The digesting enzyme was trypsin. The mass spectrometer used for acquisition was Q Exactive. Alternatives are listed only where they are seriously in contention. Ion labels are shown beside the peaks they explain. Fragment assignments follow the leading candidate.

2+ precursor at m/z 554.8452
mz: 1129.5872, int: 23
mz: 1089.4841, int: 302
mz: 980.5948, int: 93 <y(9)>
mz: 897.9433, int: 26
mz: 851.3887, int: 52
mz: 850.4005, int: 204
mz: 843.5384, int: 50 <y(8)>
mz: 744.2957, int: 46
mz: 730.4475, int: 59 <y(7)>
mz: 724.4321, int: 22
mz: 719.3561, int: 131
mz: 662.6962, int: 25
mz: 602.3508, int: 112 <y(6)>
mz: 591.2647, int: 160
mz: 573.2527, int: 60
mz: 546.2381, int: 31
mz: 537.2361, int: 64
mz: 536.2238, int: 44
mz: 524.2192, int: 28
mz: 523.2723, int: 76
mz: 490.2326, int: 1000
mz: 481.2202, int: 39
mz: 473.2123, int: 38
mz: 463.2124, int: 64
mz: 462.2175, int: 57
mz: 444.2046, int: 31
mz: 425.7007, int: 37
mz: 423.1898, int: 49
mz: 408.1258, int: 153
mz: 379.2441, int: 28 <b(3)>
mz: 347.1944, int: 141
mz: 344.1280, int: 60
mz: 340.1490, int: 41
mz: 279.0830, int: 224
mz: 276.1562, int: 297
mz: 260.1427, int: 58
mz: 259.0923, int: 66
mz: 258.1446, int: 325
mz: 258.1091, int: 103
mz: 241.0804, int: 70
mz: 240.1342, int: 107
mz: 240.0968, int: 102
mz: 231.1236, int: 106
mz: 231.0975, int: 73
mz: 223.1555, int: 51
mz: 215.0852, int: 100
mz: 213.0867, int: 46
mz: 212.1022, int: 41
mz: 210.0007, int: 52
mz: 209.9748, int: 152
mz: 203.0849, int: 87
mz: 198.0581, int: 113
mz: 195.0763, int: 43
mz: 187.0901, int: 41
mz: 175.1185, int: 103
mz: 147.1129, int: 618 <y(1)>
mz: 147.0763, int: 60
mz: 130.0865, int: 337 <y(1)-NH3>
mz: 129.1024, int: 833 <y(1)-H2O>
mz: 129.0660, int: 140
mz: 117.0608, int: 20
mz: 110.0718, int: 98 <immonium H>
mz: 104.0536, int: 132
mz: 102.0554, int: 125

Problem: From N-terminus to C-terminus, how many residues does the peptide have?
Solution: It has 10 residues.

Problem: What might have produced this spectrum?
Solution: KHIKPGISTK
Estimated confidence: almost certain, 99%

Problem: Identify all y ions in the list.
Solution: y1, y6, y7, y8 and y9.

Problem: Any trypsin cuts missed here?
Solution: 1 missed: after K1.

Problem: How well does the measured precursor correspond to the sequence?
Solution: From the calculated m/z, 554.8455, an error of -0.5 ppm follows.

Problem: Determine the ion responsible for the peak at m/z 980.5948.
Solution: At m/z 980.5948 the ion is y(9), which denotes the last 9 residues (HIKPGISTK), charge 1+.